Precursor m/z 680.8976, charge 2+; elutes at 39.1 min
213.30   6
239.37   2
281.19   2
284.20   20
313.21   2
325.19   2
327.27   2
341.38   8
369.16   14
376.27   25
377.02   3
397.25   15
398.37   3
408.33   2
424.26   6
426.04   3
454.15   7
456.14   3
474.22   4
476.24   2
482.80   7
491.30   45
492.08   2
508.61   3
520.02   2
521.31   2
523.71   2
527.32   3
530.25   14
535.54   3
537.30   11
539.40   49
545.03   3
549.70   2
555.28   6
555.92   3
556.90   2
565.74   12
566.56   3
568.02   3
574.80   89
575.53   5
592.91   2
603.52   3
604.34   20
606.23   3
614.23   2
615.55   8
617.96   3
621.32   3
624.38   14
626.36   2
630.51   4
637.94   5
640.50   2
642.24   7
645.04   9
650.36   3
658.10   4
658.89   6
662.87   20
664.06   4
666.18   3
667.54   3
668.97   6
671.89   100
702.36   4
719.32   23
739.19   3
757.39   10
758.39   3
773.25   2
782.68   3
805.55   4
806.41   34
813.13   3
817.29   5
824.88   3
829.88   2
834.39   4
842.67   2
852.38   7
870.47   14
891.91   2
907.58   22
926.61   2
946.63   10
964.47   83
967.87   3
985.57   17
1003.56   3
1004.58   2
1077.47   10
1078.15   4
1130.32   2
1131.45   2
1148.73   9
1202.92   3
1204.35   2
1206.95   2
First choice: IVAIGTSDLDK[+229.1629]
Estimated confidence: almost certain, 99%
Calculated mass: 1359.7812 Da
Precursor error: -0.4 ppm
Matched intensity: 71%
Cleavages seen: 9 of 10
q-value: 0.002
Neutral mass: 1359.781 Da
Residues whose order the peaks leave open: I1-V2
Fragment ions:
376.27	y1
491.30	y2
604.34	y3
719.32	y4
806.41	y5
907.58	y6
964.47	y7
1077.47	y8
539.40	y8(2+)
1148.73	y9
574.80	y9(2+)
284.20	b3
397.25	b4
555.28	b6
757.39	b8
870.47	b9
985.57	b10
702.36	y4-17
530.25	y8-18(2+)
565.74	y9-18(2+)
537.30	b6-18
852.38	b9-18
527.32	a6
624.38	b7-18 or y10(2+)
671.89	p-18(2+)
398.37	b4 13C
758.39	b8 13C

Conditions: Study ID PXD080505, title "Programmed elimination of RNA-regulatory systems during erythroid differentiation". Species in the dataset: Homo sapiens and Mus musculus. The sample: material: sorted blood reticulocytes; method: TMT multiplexed, SPS-MS3 with FAIMS; fraction: BPRP fraction 12. enzyme=trypsin. Fragmentation type: CID. Fragment tolerance: 0.5 m/z.